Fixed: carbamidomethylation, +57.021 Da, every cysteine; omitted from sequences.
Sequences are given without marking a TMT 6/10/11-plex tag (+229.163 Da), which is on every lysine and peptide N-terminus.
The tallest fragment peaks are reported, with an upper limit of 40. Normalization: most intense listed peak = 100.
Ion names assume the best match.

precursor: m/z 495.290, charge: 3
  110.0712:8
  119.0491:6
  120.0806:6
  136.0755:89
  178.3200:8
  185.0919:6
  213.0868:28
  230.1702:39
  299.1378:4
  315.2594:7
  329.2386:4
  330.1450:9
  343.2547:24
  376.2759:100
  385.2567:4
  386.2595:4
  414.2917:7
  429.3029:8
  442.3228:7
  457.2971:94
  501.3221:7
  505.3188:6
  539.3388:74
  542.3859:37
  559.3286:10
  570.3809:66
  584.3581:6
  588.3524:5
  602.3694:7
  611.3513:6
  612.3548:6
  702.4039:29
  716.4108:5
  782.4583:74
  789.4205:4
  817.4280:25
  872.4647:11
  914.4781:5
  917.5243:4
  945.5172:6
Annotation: 376.28 y_1 +K, 539.34 y_2 +Y, 702.40 y_3 +Y, 817.43 y_4 +D, 914.48 y_5 +P, 343.25 b_1 +L, 457.30 b_2 +N, 570.38 b_3 +L, 782.46 b_5 +PD, 945.52 b_6 +Y, 315.26 a_1, 429.30 a_2, 542.39 a_3, 917.52 a_6, 185.09 int. PD-CO, 213.09 int. PD, 136.08 Y immonium, 230.17 cleaved tag
Putative IDs:
  LNLPDYYK	very strong
Calculated monoisotopic mass: 1482.8488 Da
Explained intensity: 84%
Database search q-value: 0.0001
From protein: Bromodomain-containing protein 4 (BRD4, O60885)
Location: 92-99

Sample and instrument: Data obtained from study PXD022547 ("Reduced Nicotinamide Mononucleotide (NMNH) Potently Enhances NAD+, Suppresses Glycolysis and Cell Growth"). Sample: Homo sapiens. Sample conditions: material: cultured cells. The protease used was trypsin. These are HCD spectra acquired on Orbitrap Fusion Lumos.